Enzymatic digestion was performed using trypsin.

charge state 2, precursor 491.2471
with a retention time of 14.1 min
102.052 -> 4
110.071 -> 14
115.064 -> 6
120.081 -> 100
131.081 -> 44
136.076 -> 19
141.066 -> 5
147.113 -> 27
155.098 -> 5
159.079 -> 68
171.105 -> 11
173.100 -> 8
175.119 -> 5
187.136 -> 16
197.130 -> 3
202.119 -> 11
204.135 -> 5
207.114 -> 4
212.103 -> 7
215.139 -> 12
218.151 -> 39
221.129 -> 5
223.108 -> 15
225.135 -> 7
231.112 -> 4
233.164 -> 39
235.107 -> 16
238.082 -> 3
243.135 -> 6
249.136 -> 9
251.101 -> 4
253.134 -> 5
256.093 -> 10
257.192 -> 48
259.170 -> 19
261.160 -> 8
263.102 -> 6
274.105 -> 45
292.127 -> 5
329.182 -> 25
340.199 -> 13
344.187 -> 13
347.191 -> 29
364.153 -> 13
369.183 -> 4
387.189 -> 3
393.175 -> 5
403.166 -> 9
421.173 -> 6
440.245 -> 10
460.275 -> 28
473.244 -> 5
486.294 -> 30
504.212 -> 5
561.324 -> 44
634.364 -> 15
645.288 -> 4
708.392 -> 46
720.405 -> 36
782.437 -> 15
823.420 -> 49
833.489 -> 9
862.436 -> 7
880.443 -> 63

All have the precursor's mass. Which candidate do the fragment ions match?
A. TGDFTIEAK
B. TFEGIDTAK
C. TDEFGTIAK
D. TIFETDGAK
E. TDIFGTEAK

A (TGDFTIEAK).

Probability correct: 99%
Marked peaks: 120.081 [Imm-F] | 131.081 [a2] | 141.066 [b2-H2O] | 147.113 [y1] | 159.079 [b2] | 197.130 [int TI-H2O] | 215.139 [int TI] | 218.151 [y2] | 235.107 [int DF-CO] | 243.135 [int IE] | 256.093 [b3-H2O] | 263.102 [int DF] | 274.105 [b3] | 329.182 [y3-H2O] | 347.191 [y3] | 364.153 [int DFT] | 393.175 [a4] | 403.166 [b4-H2O] | 421.173 [b4] | 460.275 [y4] | 504.212 [b5-H2O] | 561.324 [y5] | 708.392 [y6] | 823.420 [y7] | 862.436 [y8-H2O] | 880.443 [y8]